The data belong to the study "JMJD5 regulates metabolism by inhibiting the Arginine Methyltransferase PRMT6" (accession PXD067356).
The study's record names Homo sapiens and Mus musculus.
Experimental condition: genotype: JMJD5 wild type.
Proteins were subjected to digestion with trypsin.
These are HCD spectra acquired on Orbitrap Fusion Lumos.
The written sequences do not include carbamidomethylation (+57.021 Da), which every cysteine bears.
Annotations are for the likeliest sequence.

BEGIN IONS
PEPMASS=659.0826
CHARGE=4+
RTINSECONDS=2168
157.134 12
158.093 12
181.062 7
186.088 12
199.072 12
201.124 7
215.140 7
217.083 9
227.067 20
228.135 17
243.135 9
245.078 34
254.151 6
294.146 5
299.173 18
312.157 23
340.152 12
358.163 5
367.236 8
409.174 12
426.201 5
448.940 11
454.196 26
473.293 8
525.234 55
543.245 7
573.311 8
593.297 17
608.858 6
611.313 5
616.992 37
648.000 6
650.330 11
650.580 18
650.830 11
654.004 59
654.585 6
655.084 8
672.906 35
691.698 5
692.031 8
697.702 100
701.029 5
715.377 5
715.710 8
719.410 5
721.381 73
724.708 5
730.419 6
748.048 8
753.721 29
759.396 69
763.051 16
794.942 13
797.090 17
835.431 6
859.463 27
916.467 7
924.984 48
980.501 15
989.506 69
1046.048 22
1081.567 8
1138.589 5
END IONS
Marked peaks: internal-NA-CO (158.093), internal-NA (186.088), internal-IS (201.124), internal-IE-CO (215.140), a2 (217.083), b2-H2O (227.067), internal-IN (228.135), internal-IE (243.135), b2 (245.078), internal-INA (299.173), b3-H2O (340.152), b3 (358.163), y11+++ (448.940), b4-H2O (454.196), y8++ (473.293), b5-H2O (525.234), b5 (543.245), y14+++ (573.311), y10++ (608.858), y15+++ (616.992), p-H2O++++ (654.585), y11++ (672.906), y17+++ (697.702), y6 (719.410), y18+++ (721.381), y12++ (730.419), y19+++ (759.396), y13++ (794.942), y20+++ (797.090), y21+++ (835.431), y14++ (859.463), y15-NH3++ (916.467), y15++ (924.984), y16-H2O++ (980.501), y16++ (989.506), y17++ (1046.048), y18++ (1081.567), y19++ (1138.589)
Plausible peptides:
- EDINAIEMEEDKRDLISREISK [0.99]
Molecular formula: C109H185N31O42S; Precursor mass error: -0.0 ppm; Bonds covered: 14 of 21; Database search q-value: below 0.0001; Precursor neutral mass: 2632.301 Da; Order not fixed by the main ion series: R13-D14, S17-K22